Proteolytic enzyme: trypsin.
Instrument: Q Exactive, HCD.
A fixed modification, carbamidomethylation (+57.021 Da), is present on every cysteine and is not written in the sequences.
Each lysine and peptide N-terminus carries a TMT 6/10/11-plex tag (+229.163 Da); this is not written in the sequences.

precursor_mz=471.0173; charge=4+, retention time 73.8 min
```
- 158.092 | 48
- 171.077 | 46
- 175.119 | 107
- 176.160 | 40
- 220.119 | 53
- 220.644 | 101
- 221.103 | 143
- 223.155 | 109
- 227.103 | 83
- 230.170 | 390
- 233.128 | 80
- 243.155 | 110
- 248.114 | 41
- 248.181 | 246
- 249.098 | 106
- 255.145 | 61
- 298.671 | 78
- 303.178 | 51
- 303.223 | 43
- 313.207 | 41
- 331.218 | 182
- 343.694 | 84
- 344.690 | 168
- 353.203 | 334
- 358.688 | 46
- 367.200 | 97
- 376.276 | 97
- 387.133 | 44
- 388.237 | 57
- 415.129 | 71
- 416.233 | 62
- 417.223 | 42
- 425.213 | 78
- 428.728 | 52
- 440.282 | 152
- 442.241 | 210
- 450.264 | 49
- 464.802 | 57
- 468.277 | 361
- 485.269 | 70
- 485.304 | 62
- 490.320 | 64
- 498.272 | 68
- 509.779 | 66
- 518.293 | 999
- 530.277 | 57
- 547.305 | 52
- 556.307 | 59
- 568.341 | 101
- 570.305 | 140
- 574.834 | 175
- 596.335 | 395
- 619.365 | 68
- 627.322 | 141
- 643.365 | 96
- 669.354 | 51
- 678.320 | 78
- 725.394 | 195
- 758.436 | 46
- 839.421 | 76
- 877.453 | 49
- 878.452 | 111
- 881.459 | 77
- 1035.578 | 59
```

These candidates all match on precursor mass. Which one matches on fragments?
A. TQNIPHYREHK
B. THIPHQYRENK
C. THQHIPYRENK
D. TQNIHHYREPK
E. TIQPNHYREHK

C, which is THQHIPYRENK. For the b and y ions, the match counts are 2 for A, 6 for B, 13 for C, 2 for D and 2 for E.

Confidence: 99%
Ion assignments:
518.293 → y6^2
596.335 → b3
230.170 → intact tag
468.277 → b2
331.218 → b1
574.834 → y7^2
440.282 → a2
568.341 → a3
376.276 → y1
367.200 → b4^2
643.365 → y8^2
298.671 → b3^2
619.365 → y3
509.779 → y6-NH3^2
490.320 → y2
1035.578 → y6
388.237 → y4^2
450.264 → b2-H2O
758.436 → y4-NH3
358.688 → b4-NH3^2
303.223 → a1
417.223 → int PYR